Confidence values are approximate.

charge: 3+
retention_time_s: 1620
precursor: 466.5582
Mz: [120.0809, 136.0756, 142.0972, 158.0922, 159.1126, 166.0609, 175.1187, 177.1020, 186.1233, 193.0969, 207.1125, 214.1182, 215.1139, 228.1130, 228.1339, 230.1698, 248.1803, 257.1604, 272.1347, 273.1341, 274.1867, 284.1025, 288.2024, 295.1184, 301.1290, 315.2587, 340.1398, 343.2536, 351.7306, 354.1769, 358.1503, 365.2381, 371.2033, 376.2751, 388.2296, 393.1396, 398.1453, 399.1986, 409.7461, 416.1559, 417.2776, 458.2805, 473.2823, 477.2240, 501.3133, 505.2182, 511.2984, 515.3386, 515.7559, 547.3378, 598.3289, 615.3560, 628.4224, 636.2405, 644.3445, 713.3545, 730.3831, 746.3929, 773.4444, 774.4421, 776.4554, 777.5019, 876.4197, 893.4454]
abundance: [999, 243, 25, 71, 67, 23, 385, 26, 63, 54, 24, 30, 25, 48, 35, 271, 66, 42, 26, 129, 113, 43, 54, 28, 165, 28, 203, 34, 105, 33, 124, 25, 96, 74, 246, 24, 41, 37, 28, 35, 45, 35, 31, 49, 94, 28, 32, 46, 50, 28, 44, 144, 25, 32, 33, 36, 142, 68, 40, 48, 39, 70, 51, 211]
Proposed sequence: FGYHYDNLNVR 99%
Modifications: none; Calculated monoisotopic mass: 1396.6524 Da; Error: +0.3 ppm; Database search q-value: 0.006; From protein: Hemocyanin type 2 (A0A7R6MNQ8); Location: 3155-3165; Measured neutral mass: 1396.653 Da; Order not shown by the fragments: F1-Y3
Fragment ions:
- 120.0809: imm(F)
- 136.0756: imm(Y)
- 158.0922: y1-NH3+
- 175.1187: y1+
- 177.1020: a2+
- 186.1233: int NV-CO
- 214.1182: int NV
- 228.1339: int NL
- 257.1604: y2-NH3+
- 273.1341: int YH-CO
- 274.1867: y2+
- 301.1290: int YH
- 358.1503: int GYH
- 371.2033: y3-NH3+
- 388.2296: y3+
- 393.1396: int YDN
- 416.1559: int HYD
- 477.2240: a4+
- 501.3133: y4+
- 505.2182: b4+
- 515.7559: y8++
- 598.3289: y5-NH3+
- 615.3560: y5+
- 713.3545: y6-NH3+
- 730.3831: y6+
- 876.4197: y7-NH3+
- 893.4454: y7+

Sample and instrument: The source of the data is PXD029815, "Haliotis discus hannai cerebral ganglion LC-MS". Sample species: Haliotis discus hannai. The sample: run type: fraction series; material: cerebral ganglion; time of day: 00:00 (group D) and 12:00 (group L) mixed in TMT set. Cleavage enzyme: trypsin. Setup: LTQ FT, HCD.